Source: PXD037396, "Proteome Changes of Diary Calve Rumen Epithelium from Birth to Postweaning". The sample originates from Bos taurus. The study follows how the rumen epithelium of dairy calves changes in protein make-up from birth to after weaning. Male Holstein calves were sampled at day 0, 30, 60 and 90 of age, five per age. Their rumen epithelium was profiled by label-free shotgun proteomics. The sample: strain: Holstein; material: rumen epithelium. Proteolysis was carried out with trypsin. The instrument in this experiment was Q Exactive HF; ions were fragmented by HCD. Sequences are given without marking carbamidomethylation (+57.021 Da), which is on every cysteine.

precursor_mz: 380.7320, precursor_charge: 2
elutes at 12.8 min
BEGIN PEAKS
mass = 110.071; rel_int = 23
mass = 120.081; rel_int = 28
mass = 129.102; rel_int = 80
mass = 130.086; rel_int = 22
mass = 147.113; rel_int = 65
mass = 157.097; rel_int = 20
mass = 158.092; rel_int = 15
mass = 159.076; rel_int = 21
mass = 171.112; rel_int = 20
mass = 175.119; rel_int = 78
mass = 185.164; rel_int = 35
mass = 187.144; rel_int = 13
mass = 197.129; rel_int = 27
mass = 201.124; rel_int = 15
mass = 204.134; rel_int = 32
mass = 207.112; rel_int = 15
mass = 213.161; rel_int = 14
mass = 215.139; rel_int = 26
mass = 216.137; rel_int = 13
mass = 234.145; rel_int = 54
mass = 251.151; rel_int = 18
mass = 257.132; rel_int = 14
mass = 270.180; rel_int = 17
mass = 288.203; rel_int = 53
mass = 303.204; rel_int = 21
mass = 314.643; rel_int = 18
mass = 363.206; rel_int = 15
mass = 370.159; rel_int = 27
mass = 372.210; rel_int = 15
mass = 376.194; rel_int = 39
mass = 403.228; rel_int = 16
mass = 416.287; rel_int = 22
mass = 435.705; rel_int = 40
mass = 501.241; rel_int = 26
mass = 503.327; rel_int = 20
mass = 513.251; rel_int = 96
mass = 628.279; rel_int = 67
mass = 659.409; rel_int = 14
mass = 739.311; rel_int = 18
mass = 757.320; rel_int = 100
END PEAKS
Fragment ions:
147.113	y1 +K
204.134	y2 +G
303.204	y3 +V
416.287	y4 +L
659.409	y7 +GSV
159.076	b2 +TG
129.102	y1-H2O
130.086	y1-NH3
Matches:
1. TGSVLVGK (confident)
Precursor mass error: +0.5 ppm
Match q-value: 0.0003
Source protein: 26S proteasome non-ATPase regulatory subunit 1 (PSMD1, A0AAA9TQK0)
Order taken from the database: S3-V4
Another precursor seems to contribute: LGVIEDHSNR/3 at m/z 380.53, with b2 171.112, y1 175.119, b3 270.180, y3 376.194, y4 513.251, y5 628.279, y6 757.320